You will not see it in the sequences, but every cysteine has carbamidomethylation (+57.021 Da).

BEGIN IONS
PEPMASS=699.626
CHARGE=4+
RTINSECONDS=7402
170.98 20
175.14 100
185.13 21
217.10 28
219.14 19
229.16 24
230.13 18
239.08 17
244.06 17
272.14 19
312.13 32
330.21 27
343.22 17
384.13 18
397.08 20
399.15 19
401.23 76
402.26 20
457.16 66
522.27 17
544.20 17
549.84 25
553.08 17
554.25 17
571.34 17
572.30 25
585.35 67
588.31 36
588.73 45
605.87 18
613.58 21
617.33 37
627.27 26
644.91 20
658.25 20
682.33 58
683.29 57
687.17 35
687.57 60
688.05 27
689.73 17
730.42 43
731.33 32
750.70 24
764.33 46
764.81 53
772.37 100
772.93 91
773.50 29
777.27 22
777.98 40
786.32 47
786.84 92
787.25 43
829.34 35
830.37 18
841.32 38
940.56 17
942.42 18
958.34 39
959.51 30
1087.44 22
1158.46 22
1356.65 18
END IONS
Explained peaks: {"175.14": "y1", "219.14": "a2", "229.16": "b2-18", "384.13": "y3-17", "401.23": "y3", "402.26": "y3+i", "553.08": "b9(2+)", "613.58": "b16(3+) or y16(3+)", "617.33": "y5", "687.57": "b12(2+)", "730.42": "y6", "786.84": "b14(2+)", "829.34": "y7", "830.37": "y7+i", "940.56": "y8-18 or b8-17", "958.34": "y8", "959.51": "y8+i", "1087.44": "y9 or b9-17", "1356.65": "b12-17"}
Putative IDs:
#1 FVDRGERPFVLGPTHEEVITDLIR (high)
Modifications: none | Theoretical neutral mass: 2794.4766 Da | Cleavages seen: 9 of 23 | Protein match: Proline--tRNA ligase (proS, Q8X8W2) | Position in protein: 96-119 | Species: Escherichia coli | Observed mass: 2794.475 Da | Order not fixed by the main ion series: F1-F9, V10-G12, P13-T14, H15-E16, T20-D21

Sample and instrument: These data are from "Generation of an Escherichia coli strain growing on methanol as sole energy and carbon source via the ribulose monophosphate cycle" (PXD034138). Biological source: Escherichia coli. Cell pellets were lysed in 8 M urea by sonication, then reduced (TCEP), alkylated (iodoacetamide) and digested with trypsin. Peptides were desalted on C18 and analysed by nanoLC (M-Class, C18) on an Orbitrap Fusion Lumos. Proteolysis: trypsin. Tandem mass spectra were obtained on Orbitrap Fusion Lumos. Fragments were measured at unit resolution, so match them within 0.5 m/z.